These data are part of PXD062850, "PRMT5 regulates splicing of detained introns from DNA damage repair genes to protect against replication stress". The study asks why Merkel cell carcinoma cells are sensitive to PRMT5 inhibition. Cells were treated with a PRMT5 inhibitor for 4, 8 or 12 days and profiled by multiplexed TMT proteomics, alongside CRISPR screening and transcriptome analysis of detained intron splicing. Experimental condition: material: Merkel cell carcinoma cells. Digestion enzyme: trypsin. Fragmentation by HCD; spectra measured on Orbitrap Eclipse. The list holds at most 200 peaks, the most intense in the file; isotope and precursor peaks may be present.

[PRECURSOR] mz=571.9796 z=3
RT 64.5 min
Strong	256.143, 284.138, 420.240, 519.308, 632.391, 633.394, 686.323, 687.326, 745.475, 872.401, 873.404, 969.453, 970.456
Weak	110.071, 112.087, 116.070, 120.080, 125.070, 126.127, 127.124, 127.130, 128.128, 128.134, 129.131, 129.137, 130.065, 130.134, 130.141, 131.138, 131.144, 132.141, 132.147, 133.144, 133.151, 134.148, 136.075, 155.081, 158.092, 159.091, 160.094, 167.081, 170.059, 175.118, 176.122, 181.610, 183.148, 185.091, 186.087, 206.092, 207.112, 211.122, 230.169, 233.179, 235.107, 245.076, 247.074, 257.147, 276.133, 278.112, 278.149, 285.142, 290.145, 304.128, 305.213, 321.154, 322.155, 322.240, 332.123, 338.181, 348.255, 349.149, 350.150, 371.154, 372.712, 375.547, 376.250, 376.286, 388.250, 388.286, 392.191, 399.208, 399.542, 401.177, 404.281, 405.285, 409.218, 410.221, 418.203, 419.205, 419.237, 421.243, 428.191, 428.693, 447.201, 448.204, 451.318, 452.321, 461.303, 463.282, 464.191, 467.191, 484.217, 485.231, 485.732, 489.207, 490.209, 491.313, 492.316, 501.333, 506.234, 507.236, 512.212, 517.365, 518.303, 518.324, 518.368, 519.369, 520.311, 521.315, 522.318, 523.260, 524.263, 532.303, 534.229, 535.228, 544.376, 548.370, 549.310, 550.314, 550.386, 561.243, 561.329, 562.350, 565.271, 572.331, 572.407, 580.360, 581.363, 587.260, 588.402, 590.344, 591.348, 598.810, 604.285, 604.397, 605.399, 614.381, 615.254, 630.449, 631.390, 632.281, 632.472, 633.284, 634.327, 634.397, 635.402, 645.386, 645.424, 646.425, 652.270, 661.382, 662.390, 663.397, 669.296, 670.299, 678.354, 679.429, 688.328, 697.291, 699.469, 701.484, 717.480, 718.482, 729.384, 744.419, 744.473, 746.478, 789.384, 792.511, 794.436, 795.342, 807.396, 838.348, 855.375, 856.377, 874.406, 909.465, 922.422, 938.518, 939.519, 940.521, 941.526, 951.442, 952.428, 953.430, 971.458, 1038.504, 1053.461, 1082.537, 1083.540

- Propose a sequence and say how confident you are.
  (tmtpro)-DVLLPWYNAYR 99%

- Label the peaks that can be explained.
  imm(R-NH3): 112.087
tag reporter: 126.127
tag reporter: 127.124
tag reporter: 127.130
tag reporter: 128.128
tag reporter: 128.134
tag reporter: 129.131
tag reporter: 129.137
tag reporter: 130.134
tag reporter: 130.141
tag reporter: 131.138
tag reporter: 131.144
tag reporter: 132.141
tag reporter: 132.147
tag reporter: 133.144
tag reporter: 133.151
tag reporter: 134.148
imm(Y): 136.075
y1-NH3: 158.092
imm(W): 159.091
imm(W)+i: 160.094
y1: 175.118
y1+i: 176.122
internal NA: 186.087
internal AY-CO: 207.112
internal AY: 235.107
internal PW-CO: 256.143
internal PW-CO+i: 257.147
internal YN: 278.112
internal PW: 284.138
internal PW+i: 285.142
whole tag: 305.213
y2-NH3: 321.154
internal WY-CO: 322.155
y2: 338.181
internal YNA: 349.149
internal WY: 350.150
y3-NH3: 392.191
y3: 409.218
y3+i: 410.221
b1: 420.240
b1+i: 421.243
y6-NH3^2: 428.191
y6-NH3^2+i: 428.693
internal PWY: 447.201
internal PWY+i: 448.204
internal WYN: 464.191
y7^2: 485.231
y7^2+i: 485.732
a2: 491.313
a2+i: 492.316
y4-NH3: 506.234
y4-NH3+i: 507.236
internal YNAY: 512.212
b2: 519.308
b2+i: 520.311
b2+2i: 521.315
y4: 523.260
y4+i: 524.263
internal WYNA: 535.228
internal PWYN: 561.243
a3: 604.397
a3+i: 605.399
b3-H2O: 614.381
internal PWYNA: 632.281
b3: 632.391
internal PWYNA+i: 633.284
b3+i: 633.394
b3+2i: 634.397
y5-NH3: 669.296
y5-NH3+i: 670.299
y5: 686.323
y5+i: 687.326
y5+2i: 688.328
a4: 717.480
a4+i: 718.482
b4: 745.475
b4+i: 746.478
internal PWYNAY: 795.342
y6-NH3: 855.375
y6-NH3+i: 856.377
y6: 872.401
y6+i: 873.404
y6+2i: 874.406
y7-NH3: 952.428
y7-NH3+i: 953.430
y7: 969.453
y7+i: 970.456
y7+2i: 971.458
y8: 1082.537
y8+i: 1083.540

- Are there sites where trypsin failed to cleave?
  No missed sites.

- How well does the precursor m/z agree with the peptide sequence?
  A theoretical m/z of 571.9810 puts the error at -2.4 ppm.